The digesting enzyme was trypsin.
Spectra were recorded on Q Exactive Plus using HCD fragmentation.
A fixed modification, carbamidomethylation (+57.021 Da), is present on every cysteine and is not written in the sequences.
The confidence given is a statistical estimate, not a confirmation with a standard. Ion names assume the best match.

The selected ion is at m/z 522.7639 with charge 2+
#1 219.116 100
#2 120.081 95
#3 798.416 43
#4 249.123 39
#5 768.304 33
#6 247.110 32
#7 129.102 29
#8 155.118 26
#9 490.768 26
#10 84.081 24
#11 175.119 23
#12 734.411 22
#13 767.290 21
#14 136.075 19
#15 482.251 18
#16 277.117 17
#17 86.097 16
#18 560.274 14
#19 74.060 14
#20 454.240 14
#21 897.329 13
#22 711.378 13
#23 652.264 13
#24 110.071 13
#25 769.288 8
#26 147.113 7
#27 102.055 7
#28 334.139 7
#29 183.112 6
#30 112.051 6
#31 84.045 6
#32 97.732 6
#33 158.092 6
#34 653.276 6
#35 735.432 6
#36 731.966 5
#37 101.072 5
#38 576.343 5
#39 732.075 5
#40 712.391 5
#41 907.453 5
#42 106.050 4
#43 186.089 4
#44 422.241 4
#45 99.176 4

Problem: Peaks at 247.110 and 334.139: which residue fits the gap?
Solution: Gap 87.029: serine (S), residue mass 87.032.

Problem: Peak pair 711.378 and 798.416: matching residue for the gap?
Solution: Peak-to-peak difference 87.038; matches serine (S), residue mass 87.032.

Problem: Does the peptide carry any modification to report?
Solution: Yes. Mods: oxidation on M1 and oxidation on M7.

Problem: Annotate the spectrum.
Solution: imm. K-NH3 at 84.081, imm. F at 120.081, y1-H2O at 129.102, y1 at 147.113, b2-CH4SO at 183.112, a2 at 219.116, b2 at 247.110, b3 at 334.139, y3 at 422.241, y5-CH4SO at 576.343, y6 at 711.378, y7-CH4SO at 734.411, y7 at 798.416

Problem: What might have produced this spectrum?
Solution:
1. M(+15.99)VSAAFM(+15.99)KK (0.95)